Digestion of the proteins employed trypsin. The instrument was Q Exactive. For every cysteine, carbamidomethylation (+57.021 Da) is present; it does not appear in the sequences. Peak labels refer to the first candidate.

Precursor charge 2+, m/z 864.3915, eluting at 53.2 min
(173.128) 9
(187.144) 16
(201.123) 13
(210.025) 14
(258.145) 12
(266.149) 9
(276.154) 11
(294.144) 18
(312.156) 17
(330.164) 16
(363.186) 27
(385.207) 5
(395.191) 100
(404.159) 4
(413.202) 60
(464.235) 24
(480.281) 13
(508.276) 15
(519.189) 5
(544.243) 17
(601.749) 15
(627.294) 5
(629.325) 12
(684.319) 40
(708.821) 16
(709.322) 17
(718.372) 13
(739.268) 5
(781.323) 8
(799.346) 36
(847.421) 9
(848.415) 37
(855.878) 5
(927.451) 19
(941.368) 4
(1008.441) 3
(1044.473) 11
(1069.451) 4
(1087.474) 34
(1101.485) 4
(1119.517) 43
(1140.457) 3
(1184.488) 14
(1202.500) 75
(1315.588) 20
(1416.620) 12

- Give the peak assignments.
  * 173.128 = int(TV-CO)
* 201.123 = int(TV)
* 258.145 = y(2)-H2O
* 276.154 = y(2)
* 294.144 = b(3)-H2O
* 312.156 = b(3)
* 330.164 = int(TID)
* 363.186 = y(3)
* 385.207 = a(4)
* 395.191 = b(4)-H2O
* 404.159 = int(DCK)
* 413.202 = b(4)
* 464.235 = y(4)
* 508.276 = b(5)-H2O
* 519.189 = int(DCKD)
* 544.243 = y(9)++
* 601.749 = y(10)++
* 627.294 = y(5)
* 684.319 = y(6)
* 708.821 = y(12)++
* 709.322 = y(12)++ iso1
* 781.323 = y(7)-H2O
* 799.346 = y(7)
* 855.878 = prec-NH3++
* 927.451 = y(8)
* 1044.473 = b(9)
* 1069.451 = y(9)-H2O
* 1087.474 = y(9)
* 1101.485 = b(10)
* 1184.488 = y(10)-H2O
* 1202.500 = y(10)
* 1315.588 = y(11)
* 1416.620 = y(12)

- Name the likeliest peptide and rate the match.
  [Gln->pyro-Glu]-QTVTIDCKDGYTSEK 0.99

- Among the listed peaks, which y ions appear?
  y2, y3, y4, y5, y6, y7, y8, y9, y10, y11 and y12.

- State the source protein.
  LOW QUALITY PROTEIN: complement factor H (LOC106560549, A0A1S3KL16), residues 313 to 327.